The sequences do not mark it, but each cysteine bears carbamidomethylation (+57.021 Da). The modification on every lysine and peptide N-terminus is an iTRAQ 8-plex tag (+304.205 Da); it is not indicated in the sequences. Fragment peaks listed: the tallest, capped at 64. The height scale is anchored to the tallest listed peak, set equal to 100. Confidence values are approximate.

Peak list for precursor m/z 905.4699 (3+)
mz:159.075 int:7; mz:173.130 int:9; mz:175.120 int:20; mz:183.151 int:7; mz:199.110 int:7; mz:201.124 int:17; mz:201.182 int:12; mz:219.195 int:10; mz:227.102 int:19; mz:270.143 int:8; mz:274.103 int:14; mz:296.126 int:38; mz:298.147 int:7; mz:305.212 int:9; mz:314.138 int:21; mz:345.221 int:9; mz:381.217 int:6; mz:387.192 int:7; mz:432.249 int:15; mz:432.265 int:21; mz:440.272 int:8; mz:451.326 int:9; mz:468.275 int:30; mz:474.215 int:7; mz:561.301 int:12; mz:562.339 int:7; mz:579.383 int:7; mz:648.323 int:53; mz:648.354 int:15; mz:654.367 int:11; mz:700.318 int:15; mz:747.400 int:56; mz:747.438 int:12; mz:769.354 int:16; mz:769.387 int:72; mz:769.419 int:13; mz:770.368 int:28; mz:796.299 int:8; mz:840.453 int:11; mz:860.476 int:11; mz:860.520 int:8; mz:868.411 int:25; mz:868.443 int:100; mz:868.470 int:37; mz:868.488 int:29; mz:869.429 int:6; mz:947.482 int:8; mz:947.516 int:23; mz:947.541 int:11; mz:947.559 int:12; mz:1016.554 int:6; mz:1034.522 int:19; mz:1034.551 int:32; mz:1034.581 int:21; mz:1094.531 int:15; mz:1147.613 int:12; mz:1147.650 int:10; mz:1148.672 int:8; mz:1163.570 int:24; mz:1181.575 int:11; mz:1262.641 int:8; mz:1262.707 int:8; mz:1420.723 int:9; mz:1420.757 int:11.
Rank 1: YWDVPESISADLSSLVSESGIR, 99%
Mods: only the fixed ones; Chemical formula: C113[13C]7H188N29[15N]O41; Precursor error: +4.6 ppm; Intensity explained: 55%; Bonds covered: 18 of 21; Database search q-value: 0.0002
Fragment assignments: internal SA 159.075, y1 175.120, internal SI 201.124, internal PE 227.102, internal SAD 274.103, cleaved tag 305.212, y3 345.221, y4 432.249, b1 468.275, y5 561.301, y6 648.323, b2 654.367, y7 747.400, b3 769.387, a4 840.453, y8 860.476, b4 868.443, b5-18 947.482, y9 947.516, y10-18 1016.554, y10 1034.551, b6 1094.531, y11 1147.650, b7-18 1163.570, b7 1181.575, y12 1262.641, y14 1420.723

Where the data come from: The biological material was derived from Arachis hypogaea. Recorded for this sample: run type: fraction series; material: shell; extract: high-pH reversed-phase peptide fraction; itraq channels: mixed treatment conditions. The digest was prepared with trypsin. The mass spectrometer used for acquisition was TripleTOF 5600.